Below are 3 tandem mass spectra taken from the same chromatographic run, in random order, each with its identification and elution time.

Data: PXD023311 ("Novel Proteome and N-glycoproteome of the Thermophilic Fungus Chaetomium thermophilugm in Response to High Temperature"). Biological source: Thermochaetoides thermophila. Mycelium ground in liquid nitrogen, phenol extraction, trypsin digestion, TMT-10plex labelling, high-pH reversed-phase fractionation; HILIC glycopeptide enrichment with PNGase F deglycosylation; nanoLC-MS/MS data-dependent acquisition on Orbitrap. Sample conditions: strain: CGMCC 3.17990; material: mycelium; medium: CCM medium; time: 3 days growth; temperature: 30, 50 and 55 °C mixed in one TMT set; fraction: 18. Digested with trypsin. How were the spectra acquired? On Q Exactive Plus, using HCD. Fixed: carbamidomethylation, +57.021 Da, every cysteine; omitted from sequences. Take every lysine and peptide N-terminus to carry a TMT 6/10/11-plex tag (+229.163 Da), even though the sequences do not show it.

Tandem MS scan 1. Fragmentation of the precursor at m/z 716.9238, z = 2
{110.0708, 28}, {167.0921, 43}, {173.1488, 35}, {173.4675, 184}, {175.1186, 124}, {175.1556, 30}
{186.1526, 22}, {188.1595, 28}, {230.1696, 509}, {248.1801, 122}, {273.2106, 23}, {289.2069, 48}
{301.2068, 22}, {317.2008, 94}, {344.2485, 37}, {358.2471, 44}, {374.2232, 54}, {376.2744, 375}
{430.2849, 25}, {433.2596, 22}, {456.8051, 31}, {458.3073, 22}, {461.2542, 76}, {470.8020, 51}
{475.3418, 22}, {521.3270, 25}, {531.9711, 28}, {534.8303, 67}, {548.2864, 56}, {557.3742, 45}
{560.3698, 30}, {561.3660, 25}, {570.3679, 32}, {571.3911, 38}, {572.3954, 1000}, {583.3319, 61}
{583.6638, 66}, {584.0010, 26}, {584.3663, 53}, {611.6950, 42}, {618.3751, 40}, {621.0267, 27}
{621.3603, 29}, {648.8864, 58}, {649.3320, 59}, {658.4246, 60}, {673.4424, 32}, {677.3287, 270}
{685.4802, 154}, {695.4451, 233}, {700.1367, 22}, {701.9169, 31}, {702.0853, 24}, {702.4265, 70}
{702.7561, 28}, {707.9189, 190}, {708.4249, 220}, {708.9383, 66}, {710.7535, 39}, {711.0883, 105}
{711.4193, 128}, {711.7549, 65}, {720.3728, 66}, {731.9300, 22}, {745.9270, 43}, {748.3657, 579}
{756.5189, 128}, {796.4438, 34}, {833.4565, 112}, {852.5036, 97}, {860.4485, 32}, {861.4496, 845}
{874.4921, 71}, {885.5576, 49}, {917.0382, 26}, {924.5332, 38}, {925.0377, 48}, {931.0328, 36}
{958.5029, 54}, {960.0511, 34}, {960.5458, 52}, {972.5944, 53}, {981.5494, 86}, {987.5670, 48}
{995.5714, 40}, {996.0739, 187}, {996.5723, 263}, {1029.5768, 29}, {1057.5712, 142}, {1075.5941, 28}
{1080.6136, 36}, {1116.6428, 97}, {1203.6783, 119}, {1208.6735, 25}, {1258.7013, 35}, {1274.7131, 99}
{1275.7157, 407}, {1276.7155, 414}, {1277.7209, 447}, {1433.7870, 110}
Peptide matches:
1. SGSSQ(deam)ALPVK (99%)
Peak annotations:
y1	376.2744
y2	475.3418
y3	572.3954
y4	685.4802
y5	756.5189
y6	885.5576
y7	972.5944
y9	1116.6428
b1	317.2008
b2	374.2232
b3	461.2542
b4	548.2864
b5	677.3287
b6	748.3657
b7	861.4496
b8	958.5029
b9	1057.5712
a1	289.2069
a3	433.2596
a5	649.3320
a6	720.3728
a7	833.4565
a9	1029.5768
p-H2O 2+	707.9189
tag ion	230.1696
p-H2O 2+ isotope	708.4249
Recorded at 15.3 min

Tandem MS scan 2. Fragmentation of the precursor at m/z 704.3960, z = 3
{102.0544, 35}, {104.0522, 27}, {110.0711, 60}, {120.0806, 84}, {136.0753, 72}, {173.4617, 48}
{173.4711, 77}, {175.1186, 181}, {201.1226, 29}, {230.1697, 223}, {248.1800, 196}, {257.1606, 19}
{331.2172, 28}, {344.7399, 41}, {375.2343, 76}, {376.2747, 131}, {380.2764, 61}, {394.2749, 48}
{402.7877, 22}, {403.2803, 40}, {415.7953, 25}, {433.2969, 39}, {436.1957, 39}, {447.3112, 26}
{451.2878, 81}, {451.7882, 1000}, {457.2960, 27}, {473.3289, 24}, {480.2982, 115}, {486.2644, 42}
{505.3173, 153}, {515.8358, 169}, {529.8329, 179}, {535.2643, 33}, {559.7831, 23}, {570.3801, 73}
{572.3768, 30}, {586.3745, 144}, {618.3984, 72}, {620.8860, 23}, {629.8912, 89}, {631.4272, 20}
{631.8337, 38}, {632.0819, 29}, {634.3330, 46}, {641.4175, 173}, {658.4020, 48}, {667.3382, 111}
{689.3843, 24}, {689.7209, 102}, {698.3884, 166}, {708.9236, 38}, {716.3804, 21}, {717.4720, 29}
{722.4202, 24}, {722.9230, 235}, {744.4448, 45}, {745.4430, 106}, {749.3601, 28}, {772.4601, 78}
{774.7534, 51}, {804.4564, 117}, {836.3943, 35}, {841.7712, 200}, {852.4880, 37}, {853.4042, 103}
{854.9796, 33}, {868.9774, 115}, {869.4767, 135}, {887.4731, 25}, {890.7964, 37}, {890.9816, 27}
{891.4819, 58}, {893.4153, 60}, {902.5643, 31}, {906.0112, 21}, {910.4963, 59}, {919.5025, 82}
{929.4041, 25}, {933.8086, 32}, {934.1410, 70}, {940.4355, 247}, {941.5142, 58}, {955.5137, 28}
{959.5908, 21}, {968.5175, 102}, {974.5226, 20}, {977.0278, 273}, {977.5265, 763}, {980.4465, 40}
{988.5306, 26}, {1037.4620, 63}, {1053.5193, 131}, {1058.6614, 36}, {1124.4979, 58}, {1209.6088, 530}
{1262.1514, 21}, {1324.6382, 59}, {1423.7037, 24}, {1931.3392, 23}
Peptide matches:
1. TKVN(deam)GVLSGEYETVR (99%)
Peak annotations:
y1	175.1186
y3	375.2343
y5	667.3382
y7	853.4042
y8	940.4355
y9	1053.5193
y11	1209.6088
y12	1324.6382
y13	1423.7037
y14 2+	890.9816
b1	331.2172
b2 2+	344.7399
b3 2+	394.2749
b4	902.5643
b4 2+	451.7882
b5	959.5908
b5 2+	480.2982
b6	1058.6614
b6 2+	529.8329
b7 2+	586.3745
b8 2+	629.8912
b9 2+	658.4020
b10 2+	722.9230
b11 2+	804.4564
b12 2+	868.9774
b13 2+	919.5025
y2-NH3	257.1606
y4-H2O	486.2644
b8-H2O 2+	620.8860
b13-H2O 2+	910.4963
p-H2O 3+	698.3884
internal-LS	201.1226
immonium E	102.0544
immonium Y	136.0753
tag ion	230.1697
b12 2+ isotope	869.4767
Recorded at 20.5 min

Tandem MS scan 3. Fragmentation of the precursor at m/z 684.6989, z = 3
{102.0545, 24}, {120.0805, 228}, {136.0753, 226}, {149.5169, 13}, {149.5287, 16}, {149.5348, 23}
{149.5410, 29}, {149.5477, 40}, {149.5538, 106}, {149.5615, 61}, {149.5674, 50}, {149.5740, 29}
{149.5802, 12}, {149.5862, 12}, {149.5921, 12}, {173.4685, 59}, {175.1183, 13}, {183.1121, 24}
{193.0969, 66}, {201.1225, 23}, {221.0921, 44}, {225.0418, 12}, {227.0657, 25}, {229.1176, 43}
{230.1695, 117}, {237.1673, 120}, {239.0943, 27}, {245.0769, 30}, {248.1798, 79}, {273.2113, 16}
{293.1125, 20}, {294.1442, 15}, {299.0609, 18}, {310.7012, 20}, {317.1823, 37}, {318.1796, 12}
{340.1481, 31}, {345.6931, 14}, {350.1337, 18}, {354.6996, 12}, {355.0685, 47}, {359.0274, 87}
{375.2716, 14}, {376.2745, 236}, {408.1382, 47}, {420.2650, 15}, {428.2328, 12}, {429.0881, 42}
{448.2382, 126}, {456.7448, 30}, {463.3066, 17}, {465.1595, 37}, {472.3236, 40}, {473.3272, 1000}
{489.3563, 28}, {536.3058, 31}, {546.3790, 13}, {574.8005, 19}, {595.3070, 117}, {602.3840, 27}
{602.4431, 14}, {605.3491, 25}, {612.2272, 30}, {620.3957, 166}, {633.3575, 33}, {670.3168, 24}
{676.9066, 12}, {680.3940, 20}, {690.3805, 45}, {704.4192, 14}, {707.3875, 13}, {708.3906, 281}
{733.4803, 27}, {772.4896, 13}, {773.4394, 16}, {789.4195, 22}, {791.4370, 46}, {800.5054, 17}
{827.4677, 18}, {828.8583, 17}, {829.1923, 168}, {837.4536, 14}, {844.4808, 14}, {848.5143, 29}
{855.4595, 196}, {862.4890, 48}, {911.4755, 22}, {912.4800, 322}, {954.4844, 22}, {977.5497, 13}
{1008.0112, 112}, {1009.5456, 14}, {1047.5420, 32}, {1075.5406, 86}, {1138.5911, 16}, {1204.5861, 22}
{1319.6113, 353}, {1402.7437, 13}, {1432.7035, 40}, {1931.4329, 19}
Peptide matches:
1. W(diox)FLFGYEDLFPK (90%)
Peak annotations:
y1	376.2745
y2	473.3272
y2 2+	237.1673
y3	620.3957
y3 2+	310.7012
y4	733.4803
y5	848.5143
y6	977.5497
b1	448.2382
b2	595.3070
b3	708.3906
b4	855.4595
b5	912.4800
b6	1075.5406
b7	1204.5861
b8	1319.6113
b9	1432.7035
y3-H2O	602.3840
b3-H2O	690.3805
b4-H2O	837.4536
a3	680.3940
a4	827.4677
a6	1047.5420
internal-GY-CO	193.0969
internal-DL-CO	201.1225
internal-GY	221.0921
internal-ED-H2O	227.0657
internal-DL	229.1176
internal-ED	245.0769
internal-YE	293.1125
internal-LFG	318.1796
internal-GYE	350.1337
internal-YED	408.1382
internal-GYED	465.1595
immonium E	102.0545
immonium F	120.0805
immonium Y	136.0753
tag ion	230.1695
Recorded at 35.7 min